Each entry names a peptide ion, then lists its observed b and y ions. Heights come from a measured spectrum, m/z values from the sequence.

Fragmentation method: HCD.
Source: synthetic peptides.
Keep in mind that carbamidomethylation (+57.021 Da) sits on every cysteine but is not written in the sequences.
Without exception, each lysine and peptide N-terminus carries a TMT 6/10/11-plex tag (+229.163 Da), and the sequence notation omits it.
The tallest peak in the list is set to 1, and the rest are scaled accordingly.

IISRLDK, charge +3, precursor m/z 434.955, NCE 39
246.155(0.010) [y2^2+]
343.254(0.350) [b1]
350.239(0.220) [b4^2+]
376.276(1.000) [y1]
380.748(0.020) [y4^2+]
406.781(0.030) [b5^2+]
424.264(0.050) [y5^2+]
456.338(0.260) [b2]
464.295(0.370) [b6^2+]
480.806(0.170) [y6^2+]
491.303(0.430) [y2]
543.370(0.110) [b3]
604.387(0.190) [y3]
927.582(0.010) [b6]

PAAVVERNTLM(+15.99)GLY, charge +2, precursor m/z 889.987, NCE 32
182.081(0.060) [y1]
295.165(0.080) [y2]
398.260(0.370) [b2]
469.297(0.370) [b3]
492.253(0.050) [y8^2+]
533.814(0.090) [b8^2+]
568.366(0.400) [b4]
584.338(0.140) [b9^2+]
640.880(0.260) [b10^2+]
667.434(0.260) [b5]
714.398(0.390) [b11^2+]
742.908(0.460) [b12^2+]
796.477(0.300) [b6]
799.450(1.000) [b13^2+]
1211.609(0.100) [y10]
1310.677(0.080) [y11]
1381.714(0.070) [y12]
1452.752(0.070) [y13]

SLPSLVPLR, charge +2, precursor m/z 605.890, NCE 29
175.119(0.550) [y1]
317.202(0.330) [b1]
385.256(0.200) [y3]
430.286(0.690) [b2]
484.324(0.090) [y4]
614.371(0.080) [b4]
684.440(0.070) [y6]
727.455(0.320) [b5]
781.493(1.000) [y7]
826.524(0.860) [b6]
894.577(0.200) [y8]
1036.660(0.310) [b8]

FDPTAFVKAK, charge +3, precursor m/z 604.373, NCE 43
376.276(0.250) [y1]
377.239(0.220) [b1]
402.789(0.070) [y3^2+]
447.313(0.270) [y2]
452.323(0.060) [y4^2+]
492.266(1.000) [b2]
525.857(0.070) [y5^2+]
561.376(0.070) [y6^2+]
589.318(0.010) [b3]
611.900(0.040) [y7^2+]
660.426(0.410) [y8^2+]
682.903(0.030) [b8^2+]
690.366(0.050) [b4]
717.940(0.050) [y9^2+]
761.403(0.080) [b5]
804.571(0.070) [y3]
903.639(0.050) [y4]
908.472(0.060) [b6]
1007.540(0.030) [b7]
1050.708(0.030) [y5]
1121.745(0.020) [y6]

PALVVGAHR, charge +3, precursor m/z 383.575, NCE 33
156.593(0.020) [y2^2+]
175.119(0.190) [y1]
192.111(0.020) [y3^2+]
220.622(0.060) [y4^2+]
270.156(0.070) [y5^2+]
312.178(0.050) [y2]
383.215(0.090) [y3]
398.260(0.550) [b2]
440.236(0.730) [y4]
511.344(1.000) [b3]
539.305(0.460) [y5]
610.413(0.370) [b4]
638.373(0.060) [y6]

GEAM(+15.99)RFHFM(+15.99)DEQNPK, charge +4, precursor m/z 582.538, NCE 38
237.168(0.350) [y2^2+]
358.850(0.030) [b7^3+]
376.276(0.380) [y1]
395.708(0.030) [b5^2+]
407.873(0.040) [b8^3+]
416.234(0.030) [b2]
456.885(0.060) [b9^3+]
469.242(0.020) [b6^2+]
473.328(1.000) [y2]
487.271(0.010) [b3]
495.227(0.180) [b10^3+]
537.771(0.270) [b7^2+]
580.927(0.010) [b12^3+]
587.371(0.090) [y3]
611.305(0.070) [b8^2+]
684.823(0.030) [b9^2+]
715.430(0.020) [y4]
742.337(0.060) [b10^2+]
806.858(0.060) [b11^2+]
870.887(0.020) [b12^2+]

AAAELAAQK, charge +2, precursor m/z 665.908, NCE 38
301.207(0.670) [b1]
372.244(0.550) [b2]
376.276(0.690) [y1]
443.282(0.450) [b3]
504.334(0.460) [y2]
572.324(1.000) [b4]
575.371(0.630) [y3]
646.409(0.600) [y4]
685.408(0.640) [b5]
756.445(0.660) [b6]
759.493(0.450) [y5]
827.482(0.390) [b7]
888.535(0.250) [y6]
955.541(0.220) [b8]
959.572(0.260) [y7]
1030.609(0.330) [y8]

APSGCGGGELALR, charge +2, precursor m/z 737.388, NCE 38
175.119(0.500) [y1]
288.203(0.050) [y2]
301.207(1.000) [b1]
359.240(0.070) [y3]
398.260(0.030) [b2]
472.324(0.280) [y4]
485.292(0.050) [b3]
542.314(0.050) [b4]
587.288(0.070) [y12^2+]
658.388(0.050) [y6]
702.344(0.050) [b5]
715.410(0.070) [y7]
759.366(0.060) [b6]
772.431(0.140) [y8]
816.387(0.080) [b7]
873.409(0.100) [b8]
932.462(0.050) [y9]
989.483(0.140) [y10]
1002.451(0.360) [b9]
1076.515(0.170) [y11]
1115.535(0.120) [b10]
1173.568(0.960) [y12]
1186.572(0.090) [b11]

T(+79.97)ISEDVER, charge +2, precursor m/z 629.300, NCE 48
175.119(1.000) [y1]
304.162(0.100) [y2]
403.230(0.540) [y3]
411.184(0.050) [b1]
518.257(0.130) [y4]
647.299(0.020) [y5]
734.332(0.120) [y6]
740.343(0.010) [b4]
847.416(0.040) [y7]
855.370(0.010) [b5]

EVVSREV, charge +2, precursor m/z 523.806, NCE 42
118.086(0.170) [y1]
359.213(0.580) [b1]
400.745(0.510) [b5^2+]
403.230(0.100) [y3]
458.281(1.000) [b2]
465.266(0.260) [b6^2+]
490.262(0.140) [y4]
557.350(0.920) [b3]
589.330(0.360) [y5]
644.382(0.330) [b4]
688.399(0.470) [y6]

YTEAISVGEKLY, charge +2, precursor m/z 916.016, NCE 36
182.081(0.020) [y1]
393.234(0.580) [b1]
494.281(0.290) [b2]
623.324(0.810) [b3]
652.423(0.390) [y3]
694.361(1.000) [b4]
768.937(0.490) [b10^2+]
781.466(0.130) [y4]
807.445(0.570) [b5]
825.479(0.220) [b11^2+]
838.487(0.620) [y5]
894.477(0.510) [b6]
937.556(0.210) [y6]
993.545(0.140) [b7]
1024.588(0.560) [y7]
1050.567(0.140) [b8]
1137.672(0.160) [y8]
1179.609(0.160) [b9]
1208.709(0.170) [y9]
1337.751(0.090) [y10]
1438.799(0.180) [y11]

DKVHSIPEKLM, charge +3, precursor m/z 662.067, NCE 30
150.058(0.020) [y1]
345.197(0.200) [b1]
351.731(0.060) [b2^2+]
401.265(0.130) [b3^2+]
423.751(0.150) [y5^2+]
469.795(0.540) [b4^2+]
513.311(1.000) [b5^2+]
569.853(0.910) [b6^2+]
592.339(0.030) [y8^2+]
618.379(0.110) [b7^2+]
620.400(0.110) [y3]
682.901(0.070) [b8^2+]
702.455(0.030) [b2]
749.443(0.070) [y4]
801.523(0.030) [b3]
820.502(0.060) [y10^2+]
846.496(0.900) [y5]
938.582(0.030) [b4]
959.580(0.090) [y6]
1025.614(0.030) [b5]
1046.612(0.120) [y7]
1138.698(0.040) [b6]
1183.671(0.040) [y8]